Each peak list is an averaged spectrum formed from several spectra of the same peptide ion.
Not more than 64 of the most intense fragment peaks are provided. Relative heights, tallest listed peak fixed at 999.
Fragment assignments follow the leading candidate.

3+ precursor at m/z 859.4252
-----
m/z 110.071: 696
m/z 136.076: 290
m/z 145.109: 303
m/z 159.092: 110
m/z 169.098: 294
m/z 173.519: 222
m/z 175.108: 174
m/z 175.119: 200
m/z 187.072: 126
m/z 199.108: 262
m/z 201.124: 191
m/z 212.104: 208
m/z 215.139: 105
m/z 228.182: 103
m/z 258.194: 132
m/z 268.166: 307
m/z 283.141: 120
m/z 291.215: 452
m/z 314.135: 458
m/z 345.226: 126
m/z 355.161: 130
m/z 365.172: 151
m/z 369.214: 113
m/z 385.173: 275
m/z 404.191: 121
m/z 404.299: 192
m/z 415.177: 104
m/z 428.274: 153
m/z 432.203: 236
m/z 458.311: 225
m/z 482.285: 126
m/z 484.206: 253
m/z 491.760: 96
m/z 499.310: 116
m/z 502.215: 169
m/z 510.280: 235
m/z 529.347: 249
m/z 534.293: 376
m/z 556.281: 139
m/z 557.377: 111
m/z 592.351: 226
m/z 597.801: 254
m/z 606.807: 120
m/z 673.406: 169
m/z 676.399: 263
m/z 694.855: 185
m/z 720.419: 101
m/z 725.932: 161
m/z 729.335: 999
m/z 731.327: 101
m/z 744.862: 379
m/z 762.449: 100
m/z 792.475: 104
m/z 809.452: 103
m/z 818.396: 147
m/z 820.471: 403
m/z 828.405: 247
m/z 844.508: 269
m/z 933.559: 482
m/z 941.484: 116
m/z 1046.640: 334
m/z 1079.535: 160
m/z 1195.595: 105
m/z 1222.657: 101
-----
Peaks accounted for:
729.335,y6
110.071,immonium H
744.862,b11^2
268.166,int VPA
145.109,intact tag
597.801,b9-18^2
828.405,y7
432.203,y3
510.280,b3
175.119,y1
365.172,y6^2
818.396,b12^2
556.281,b8^2
345.226,a2
482.285,a3
606.807,b9^2
941.484,y8
415.177,y3-17
720.419,b5
491.760,b7^2
Shortlist:
1. [iTRAQ4plex]-DLHPLFDETFEFLVPAEPC[Carbamidomethyl]R (99%)
Theoretical neutral mass: 2575.2539 Da

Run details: The analysed material came from Plasmodium falciparum. Fragmentation = HCD.